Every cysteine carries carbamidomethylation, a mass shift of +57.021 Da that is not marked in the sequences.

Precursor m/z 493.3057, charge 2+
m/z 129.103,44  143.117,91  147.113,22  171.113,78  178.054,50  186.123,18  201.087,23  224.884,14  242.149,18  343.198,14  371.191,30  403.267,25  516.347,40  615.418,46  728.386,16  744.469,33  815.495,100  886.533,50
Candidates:
* VAAEVIAGKK, 0.99
Chemical formula: C44H80N12O13 | Theoretical neutral mass: 984.5968 Da | Precursor error: +0.1 ppm | Intensity explained: 89% | Source protein: Dihydrolipoyl dehydrogenase (lpdA, Q5ZVD8) | Protein's organism: Legionella pneumophila | Measured neutral mass: 984.597 Da | Order taken from the database: A7-K9
Interpreted peaks: y1 at 147.113, y4 at 403.267, y5 at 516.347, y6 at 615.418, y7 at 744.469, y8 at 815.495, y9 at 886.533, b2 at 171.113, b3 at 242.149, b4 at 371.191, y1-H2O at 129.103, a2 at 143.117, a4 at 343.198, internal GK at 186.123, internal AE at 201.087

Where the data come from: The study covers Legionella pneumophila subsp. pneumophila and Legionella pneumophila subsp. pneumophila str. Philadelphia 1. The sample: strain: Philadelphia 1 (ATCC 33152); extract: StrepXT affinity purification, SDS-PAGE gel band. The sample was digested using trypsin. MS used: Orbitrap Exploris 240.